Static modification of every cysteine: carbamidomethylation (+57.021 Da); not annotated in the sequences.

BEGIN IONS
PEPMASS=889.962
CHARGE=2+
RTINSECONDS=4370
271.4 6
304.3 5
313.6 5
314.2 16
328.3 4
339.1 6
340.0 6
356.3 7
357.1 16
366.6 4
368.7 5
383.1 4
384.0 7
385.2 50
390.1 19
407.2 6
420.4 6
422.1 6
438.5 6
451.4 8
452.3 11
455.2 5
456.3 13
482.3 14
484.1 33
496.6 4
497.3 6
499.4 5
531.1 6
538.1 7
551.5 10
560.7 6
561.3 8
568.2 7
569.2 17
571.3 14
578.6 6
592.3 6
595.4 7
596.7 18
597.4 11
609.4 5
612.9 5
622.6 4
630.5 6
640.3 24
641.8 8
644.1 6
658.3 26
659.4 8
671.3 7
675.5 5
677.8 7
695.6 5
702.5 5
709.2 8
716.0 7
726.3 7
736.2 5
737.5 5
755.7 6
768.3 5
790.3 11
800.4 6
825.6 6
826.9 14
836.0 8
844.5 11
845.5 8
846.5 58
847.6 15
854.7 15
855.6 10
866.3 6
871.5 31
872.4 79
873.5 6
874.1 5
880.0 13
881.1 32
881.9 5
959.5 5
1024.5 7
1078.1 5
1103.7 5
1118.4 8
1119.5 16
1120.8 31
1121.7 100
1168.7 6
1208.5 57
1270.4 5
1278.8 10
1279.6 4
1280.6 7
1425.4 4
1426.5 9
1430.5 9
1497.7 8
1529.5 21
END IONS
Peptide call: APLAFASPPGCMVMVPK(+6)
Certainty: firm
PTMs: a heavy SILAC label on K17
Chemical formula: C74[13C]6H129N19O20S3
Theoretical neutral mass: 1777.9025 Da
Backbone bonds with an ion: 8 of 16
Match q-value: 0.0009
Source protein: D-glutamate cyclase, mitochondrial (Dglucy, Q8BH86)
Organism: Mus musculus
Order not fixed by the main ion series: P2-L3, F5-A6, P9-M14, P16-K17
Peak annotations: 1024.5 y(9)+; 1121.7 y(10)+; 1208.5 y(11)+; 1426.5 y(13)+; 1497.7 y(14)+; 854.7 y(16)++; 571.3 b(6)+; 658.3 b(7)+; 1430.5 b(14)+; 1529.5 b(15)+; 482.3 b(5)-H2O+; 640.3 b(7)-H2O+ or y(12)++; 881.1 prec-H2O++; 659.4 b(7)+ isotope

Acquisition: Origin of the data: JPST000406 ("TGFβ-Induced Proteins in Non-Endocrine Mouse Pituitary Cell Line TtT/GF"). Material from Mus musculus was analysed. Conditions of this sample: strain: TtT/GF; material: cultured cells; silac mix: vehicle (light) and TGFβ (heavy); fraction: fraction 24. Digest: trypsin. Source instrument: LTQ Orbitrap. Fragment masses are of low resolution, good to about 0.5 m/z.